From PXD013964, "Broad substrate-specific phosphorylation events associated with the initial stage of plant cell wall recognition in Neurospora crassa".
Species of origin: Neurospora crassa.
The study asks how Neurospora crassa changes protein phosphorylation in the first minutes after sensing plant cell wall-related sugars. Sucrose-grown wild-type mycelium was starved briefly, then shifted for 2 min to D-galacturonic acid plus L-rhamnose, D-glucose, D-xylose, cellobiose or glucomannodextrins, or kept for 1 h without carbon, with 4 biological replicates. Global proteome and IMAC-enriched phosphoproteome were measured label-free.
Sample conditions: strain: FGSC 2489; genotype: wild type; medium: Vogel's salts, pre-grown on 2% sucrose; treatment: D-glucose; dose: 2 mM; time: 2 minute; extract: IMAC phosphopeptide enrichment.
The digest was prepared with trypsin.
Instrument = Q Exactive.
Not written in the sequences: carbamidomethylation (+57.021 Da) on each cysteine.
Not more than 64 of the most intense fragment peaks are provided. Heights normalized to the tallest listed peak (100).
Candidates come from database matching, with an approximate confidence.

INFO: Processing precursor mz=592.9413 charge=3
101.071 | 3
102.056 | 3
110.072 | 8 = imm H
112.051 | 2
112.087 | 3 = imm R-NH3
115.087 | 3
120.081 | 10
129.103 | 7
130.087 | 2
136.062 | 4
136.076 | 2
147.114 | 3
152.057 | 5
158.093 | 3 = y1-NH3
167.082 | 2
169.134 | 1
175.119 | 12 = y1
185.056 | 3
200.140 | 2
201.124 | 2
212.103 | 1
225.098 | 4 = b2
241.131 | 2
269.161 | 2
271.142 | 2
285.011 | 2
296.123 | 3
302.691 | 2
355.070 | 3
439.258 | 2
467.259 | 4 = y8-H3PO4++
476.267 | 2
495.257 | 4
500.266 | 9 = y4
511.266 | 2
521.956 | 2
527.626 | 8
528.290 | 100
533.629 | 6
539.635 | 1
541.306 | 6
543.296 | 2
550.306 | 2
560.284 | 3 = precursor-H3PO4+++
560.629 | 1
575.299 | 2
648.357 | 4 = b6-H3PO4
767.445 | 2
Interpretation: SHVRVS[+79.9663]PPRT[+79.9663]PPMR [favoured] or S[+79.9663]HVRVSPPRT[+79.9663]PPMR [outside chance]
Positional isomers that this scan does not fully resolve.
Source protein: Uncharacterized protein (NCU02412, V5IL02) | Residues: 259-272 | Protein's organism: Neurospora crassa